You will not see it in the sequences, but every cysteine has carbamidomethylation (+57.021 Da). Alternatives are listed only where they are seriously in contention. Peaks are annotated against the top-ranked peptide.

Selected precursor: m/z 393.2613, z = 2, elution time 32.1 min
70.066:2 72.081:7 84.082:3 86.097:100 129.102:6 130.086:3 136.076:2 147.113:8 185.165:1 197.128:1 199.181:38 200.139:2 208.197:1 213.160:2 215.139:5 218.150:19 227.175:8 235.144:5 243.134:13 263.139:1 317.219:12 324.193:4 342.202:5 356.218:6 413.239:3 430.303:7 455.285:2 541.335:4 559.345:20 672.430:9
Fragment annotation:
* 72.08 = immonium V
* 84.08 = immonium K-NH3
* 86.10 = immonium L/I
* 129.10 = y1-H2O
* 130.09 = y1-NH3
* 147.11 = y1
* 185.17 = IV-CO internal
* 199.18 = a2
* 200.14 = y2-H2O
* 213.16 = IV internal
* 215.14 = LE-CO internal
* 218.15 = y2
* 227.18 = b2
* 243.13 = LE internal
* 317.22 = y3
* 324.19 = EIV-H2O internal
* 342.20 = EIV internal
* 356.22 = b3
* 413.24 = EIVA internal
* 430.30 = y4
* 455.29 = LEIV internal
* 541.34 = y5-H2O
* 559.35 = y5
* 672.43 = y6
Peptide: LLEIVAK
Certainty: near certain
PTMs: none
Formula: C37H68N8O10
Calculated monoisotopic mass: 784.5058 Da
Precursor error: +2.8 ppm
Explained intensity: 96%
Backbone bonds with an ion: 6 of 6
Observed mass: 784.508 Da
Order not fixed by the main ion series: none

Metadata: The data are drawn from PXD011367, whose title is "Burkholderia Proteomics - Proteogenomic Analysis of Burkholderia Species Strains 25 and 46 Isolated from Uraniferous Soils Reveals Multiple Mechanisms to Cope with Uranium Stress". Source species: Burkholderia sp. H5.7(2011). Sample details: strain: SRS-46; genome: SAMN08567954; material: cells; treatment: untreated (no uranium); dose: 0 µM uranium; time: 1 day; medium: 4 M medium with 0.04% yeast extract. Proteins were subjected to digestion with trypsin. The mass spectrometer was Q Exactive.